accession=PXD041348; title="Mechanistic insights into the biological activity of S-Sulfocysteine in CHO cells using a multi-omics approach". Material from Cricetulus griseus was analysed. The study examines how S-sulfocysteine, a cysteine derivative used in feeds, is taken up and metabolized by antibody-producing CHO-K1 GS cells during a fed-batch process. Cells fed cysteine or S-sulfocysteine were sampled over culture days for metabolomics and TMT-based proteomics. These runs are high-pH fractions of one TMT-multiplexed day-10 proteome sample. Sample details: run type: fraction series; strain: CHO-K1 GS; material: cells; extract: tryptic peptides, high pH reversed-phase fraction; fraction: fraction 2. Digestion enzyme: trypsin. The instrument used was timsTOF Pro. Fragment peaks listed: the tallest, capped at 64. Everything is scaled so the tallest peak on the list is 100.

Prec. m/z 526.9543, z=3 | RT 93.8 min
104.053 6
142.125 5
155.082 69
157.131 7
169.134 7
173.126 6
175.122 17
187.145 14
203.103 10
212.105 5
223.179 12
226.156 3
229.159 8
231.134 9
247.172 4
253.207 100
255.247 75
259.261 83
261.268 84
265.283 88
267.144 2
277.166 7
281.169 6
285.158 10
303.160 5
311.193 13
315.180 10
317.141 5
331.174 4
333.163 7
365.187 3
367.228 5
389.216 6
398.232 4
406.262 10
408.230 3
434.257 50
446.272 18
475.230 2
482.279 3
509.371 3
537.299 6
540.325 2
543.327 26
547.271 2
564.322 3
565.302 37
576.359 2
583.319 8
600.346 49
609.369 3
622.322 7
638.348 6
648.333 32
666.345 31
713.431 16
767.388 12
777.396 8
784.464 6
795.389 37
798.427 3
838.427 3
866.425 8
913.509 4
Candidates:
1) [+304.2071]-EMTEALGPGTIR, 0.99
PTMs: a TMTpro tag on the N-terminus; Theoretical neutral mass: 1577.8408 Da; Backbone bonds with an ion: 8 of 11; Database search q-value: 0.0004; Neutral mass: 1577.841 Da; Order not shown by the fragments: G9-R12
Fragment matches:
b1: 434.257
y6: 600.346
b4: 795.389
b2: 565.302
b3-H2O: 648.333
b3: 666.345
y5: 543.327
y4: 446.272
y7: 713.431
a4: 767.388
a1: 406.262
b5: 866.425
y6-NH3: 583.319
y8: 784.464
a3: 638.348
a2: 537.299
imm(M): 104.053
int. GPG: 212.105
y9: 913.509
a5: 838.427